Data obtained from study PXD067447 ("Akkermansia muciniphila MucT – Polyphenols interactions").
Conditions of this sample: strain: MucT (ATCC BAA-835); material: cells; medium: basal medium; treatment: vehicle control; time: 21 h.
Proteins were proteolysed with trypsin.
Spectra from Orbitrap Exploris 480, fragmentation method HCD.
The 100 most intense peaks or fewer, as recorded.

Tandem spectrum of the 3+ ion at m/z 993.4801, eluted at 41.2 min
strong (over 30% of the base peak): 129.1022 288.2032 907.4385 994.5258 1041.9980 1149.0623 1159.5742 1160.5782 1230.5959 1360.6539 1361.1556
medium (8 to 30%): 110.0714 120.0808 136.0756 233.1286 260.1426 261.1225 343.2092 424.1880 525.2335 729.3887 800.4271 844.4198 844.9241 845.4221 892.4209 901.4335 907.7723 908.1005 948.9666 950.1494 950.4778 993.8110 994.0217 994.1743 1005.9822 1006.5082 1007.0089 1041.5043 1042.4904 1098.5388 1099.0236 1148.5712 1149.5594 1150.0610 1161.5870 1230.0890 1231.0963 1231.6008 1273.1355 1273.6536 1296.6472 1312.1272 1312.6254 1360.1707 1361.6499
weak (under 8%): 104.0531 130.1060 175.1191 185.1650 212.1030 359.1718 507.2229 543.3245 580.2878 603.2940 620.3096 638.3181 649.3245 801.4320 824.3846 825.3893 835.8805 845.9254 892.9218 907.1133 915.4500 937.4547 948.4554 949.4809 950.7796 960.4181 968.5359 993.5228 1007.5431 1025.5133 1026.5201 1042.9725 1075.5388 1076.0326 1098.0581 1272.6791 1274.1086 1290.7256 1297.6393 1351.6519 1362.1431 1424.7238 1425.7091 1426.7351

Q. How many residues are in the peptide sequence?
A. Number of residues: 26.

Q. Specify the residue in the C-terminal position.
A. Residue: arginine (R).

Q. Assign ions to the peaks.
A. 104.0531 immonium M; 110.0714 immonium H; 120.0808 immonium F; 136.0756 immonium Y; 175.1191 y1; 260.1426 b2; 343.2092 y3; 424.1880 PYY internal; 525.2335 PYYT internal; 543.3245 y5; 580.2878 y11++; 638.3181 PYYTL internal; 729.3887 y7; 800.4271 y8; 801.4320 y8 isotope; 901.4335 b15-H2O++; 915.4500 y9; 948.4554 y17++; 1005.9822 y18++; 1041.5043 y19++; 1041.9980 y19++ isotope; 1148.5712 y21++; 1159.5742 y11; 1160.5782 y11 isotope; 1161.5870 y11 2nd isotope; 1230.0890 y22++; 1296.6472 y12; 1297.6393 y12 isotope; 1351.6519 y24-NH3++; 1360.1707 y24++; 1424.7238 b12

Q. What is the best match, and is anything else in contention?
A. MKPYYTLADLLDEEHPFDAGETVPAR - 0.99

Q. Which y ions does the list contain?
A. y1, y3, y5, y7, y8, y9, y11, y12, y17, y18, y19, y21, y22 and y24.

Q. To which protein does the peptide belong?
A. Shikimate dehydrogenase (NADP(+)) (aroE, B2UNR8), residues 1 to 26.

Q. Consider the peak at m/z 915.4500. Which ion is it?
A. m/z 915.4500 is y9: the last 9 residues (DAGETVPAR), charge 1+.

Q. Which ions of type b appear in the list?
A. b2 and b12.